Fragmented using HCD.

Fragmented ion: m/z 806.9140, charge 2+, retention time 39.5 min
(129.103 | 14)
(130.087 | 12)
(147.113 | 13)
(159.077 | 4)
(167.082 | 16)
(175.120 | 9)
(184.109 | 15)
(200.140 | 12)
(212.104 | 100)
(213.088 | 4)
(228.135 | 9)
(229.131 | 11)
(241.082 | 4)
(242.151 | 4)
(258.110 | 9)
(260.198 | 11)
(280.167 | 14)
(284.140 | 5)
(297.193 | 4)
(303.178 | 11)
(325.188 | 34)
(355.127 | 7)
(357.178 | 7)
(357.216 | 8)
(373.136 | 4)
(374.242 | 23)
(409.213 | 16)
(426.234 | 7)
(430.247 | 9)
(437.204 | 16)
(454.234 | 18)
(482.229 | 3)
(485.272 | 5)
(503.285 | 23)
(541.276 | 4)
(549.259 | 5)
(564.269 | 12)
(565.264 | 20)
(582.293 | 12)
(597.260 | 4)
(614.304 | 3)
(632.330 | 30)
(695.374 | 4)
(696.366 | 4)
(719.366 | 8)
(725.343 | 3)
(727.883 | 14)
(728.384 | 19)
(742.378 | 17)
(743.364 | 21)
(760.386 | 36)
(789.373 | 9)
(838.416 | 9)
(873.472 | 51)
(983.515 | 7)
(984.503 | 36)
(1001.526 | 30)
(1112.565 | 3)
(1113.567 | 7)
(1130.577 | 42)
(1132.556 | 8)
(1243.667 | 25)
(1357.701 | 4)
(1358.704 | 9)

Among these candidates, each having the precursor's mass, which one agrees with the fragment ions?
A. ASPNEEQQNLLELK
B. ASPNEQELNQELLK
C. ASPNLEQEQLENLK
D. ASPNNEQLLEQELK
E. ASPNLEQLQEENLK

ASPNLEQLQEENLK, labeled E. How many b and y ions match? 6 for A, 6 for B, 11 for C, 6 for D and 13 for E.

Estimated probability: 0.99
Interpreted peaks: y1-H2O (129.10) | y1-NH3 (130.09) | y1 (147.11) | b2 (159.08) | int. PN-CO (184.11) | int. PN (212.10) | a3 (228.14) | int. QL (242.15) | int. EQ (258.11) | y2 (260.20) | int. PNL (325.19) | int. EEN-H2O (355.13) | int. NLE (357.18) | y3-NH3 (357.22) | int. EEN (373.14) | y3 (374.24) | int. PNLE (454.23) | y4-H2O (485.27) | y4 (503.29) | int. PNLEQ (582.29) | y5 (632.33) | int. PNLEQL (695.37) | y12-NH3++ (719.37) | y12++ (727.88) | y12++ iso1 (728.38) | y6-H2O (742.38) | y6-NH3 (743.36) | y6 (760.39) | y7 (873.47) | y8-H2O (983.52) | y8-NH3 (984.50) | y8 (1001.53) | y9-H2O (1112.57) | y9 (1130.58) | y10 (1243.67) | y11 (1357.70)